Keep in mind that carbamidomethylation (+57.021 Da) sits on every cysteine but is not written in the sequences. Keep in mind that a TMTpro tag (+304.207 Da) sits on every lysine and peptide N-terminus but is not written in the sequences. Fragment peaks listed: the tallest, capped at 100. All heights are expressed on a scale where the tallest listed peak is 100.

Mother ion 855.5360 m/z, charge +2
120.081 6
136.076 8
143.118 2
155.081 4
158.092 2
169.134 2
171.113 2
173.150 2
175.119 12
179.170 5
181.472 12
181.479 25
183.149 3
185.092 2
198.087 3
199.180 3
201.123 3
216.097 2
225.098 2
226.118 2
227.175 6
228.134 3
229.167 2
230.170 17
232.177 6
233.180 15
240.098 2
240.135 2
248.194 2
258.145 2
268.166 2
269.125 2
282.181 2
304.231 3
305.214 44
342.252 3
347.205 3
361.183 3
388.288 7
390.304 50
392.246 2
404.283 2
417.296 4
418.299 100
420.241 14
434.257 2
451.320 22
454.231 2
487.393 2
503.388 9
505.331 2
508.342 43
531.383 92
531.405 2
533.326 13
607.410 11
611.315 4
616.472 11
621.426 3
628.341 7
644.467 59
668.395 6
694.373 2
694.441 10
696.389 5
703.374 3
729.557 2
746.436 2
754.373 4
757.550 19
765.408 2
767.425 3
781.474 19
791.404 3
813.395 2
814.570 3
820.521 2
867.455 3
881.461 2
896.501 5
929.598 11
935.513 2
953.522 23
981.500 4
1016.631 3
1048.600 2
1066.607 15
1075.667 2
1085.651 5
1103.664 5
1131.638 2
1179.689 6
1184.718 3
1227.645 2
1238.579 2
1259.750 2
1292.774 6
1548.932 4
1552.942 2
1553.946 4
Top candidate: ILIIGN[Deamidated]SSVGK
Assignment confidence: 0.50
Other candidates: LLIIGN[Deamidated]SSVGK [0.25]; LLLIGN[Deamidated]SSVGK [0.25]
The sequence fits with Ile and with Leu.
Peak identities under the best match: 143.12 (IG-CO internal), 171.11 (IG internal), 199.18 (LI-CO internal), 227.18 (LI internal), 305.21 (cleaved tag), 390.30 (a1), 418.30 (b1), 451.32 (y1), 503.39 (a2), 508.34 (y2), 531.38 (b2), 607.41 (y3), 616.47 (a3), 644.47 (b3), 694.44 (y4), 729.56 (a4), 757.55 (b4), 781.47 (y5), 814.57 (b5), 896.50 (y6), 929.60 (b6), 935.51 (y7-H2O), 953.52 (y7), 1016.63 (b7), 1048.60 (y8-H2O), 1066.61 (y8), 1075.67 (a8), 1085.65 (b8-H2O), 1103.66 (b8), 1179.69 (y9), 1184.72 (b9-H2O), 1259.75 (b10), 1292.77 (y10)

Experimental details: Organisms in this study: Homo sapiens and Mus musculus. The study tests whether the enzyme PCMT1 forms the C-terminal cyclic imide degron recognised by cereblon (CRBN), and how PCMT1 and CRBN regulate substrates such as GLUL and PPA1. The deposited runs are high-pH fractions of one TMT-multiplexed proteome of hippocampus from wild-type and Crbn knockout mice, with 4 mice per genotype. Urea lysis, reduction and alkylation, methanol-chloroform precipitation, Lys-C/trypsin digestion, TMTpro 16-plex labelling, high-pH reverse-phase fractionation into 20 pooled fractions, LC-MS/MS on an Orbitrap Eclipse. Experimental condition: run type: fraction series; material: hippocampus; tmt channels: wild type and Crbn knockout mice (4 each); fraction: 14. Proteins were digested with trypsin. Run on Orbitrap Eclipse, fragmented with HCD.